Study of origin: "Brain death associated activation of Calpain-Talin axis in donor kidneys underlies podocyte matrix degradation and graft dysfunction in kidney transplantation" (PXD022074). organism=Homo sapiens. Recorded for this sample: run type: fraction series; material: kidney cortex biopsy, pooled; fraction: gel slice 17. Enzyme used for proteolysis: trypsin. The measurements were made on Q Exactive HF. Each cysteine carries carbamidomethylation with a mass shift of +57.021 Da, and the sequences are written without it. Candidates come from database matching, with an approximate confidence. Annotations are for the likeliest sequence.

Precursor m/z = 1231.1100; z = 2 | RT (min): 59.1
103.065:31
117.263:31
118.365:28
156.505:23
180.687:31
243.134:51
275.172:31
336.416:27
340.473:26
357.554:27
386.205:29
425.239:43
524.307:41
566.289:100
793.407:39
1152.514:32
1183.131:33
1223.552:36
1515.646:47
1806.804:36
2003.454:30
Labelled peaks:
275.172 → y_2 +QK
566.289 → y_4 +YQ
793.407 → y_6 +NI
1152.514 → y_9 +EDD
1223.552 → y_10 +A
1515.646 → y_12 +EY
1806.804 → y_14 +YK
243.134 → b_2 +LE
386.205 → y_3-17
425.239 → b_4-18
524.307 → b_5-18
Putative IDs:
#1 LELSVLYKEYAEDDNIYQQK - 90%
Modified residues: none; Chemical formula: C111H169N25O38; Calculated mass: 2460.2060 Da; Precursor error: -0.2 ppm; Explained intensity: 63%; Bonds covered: 8 of 19; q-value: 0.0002; Taxon: Homo sapiens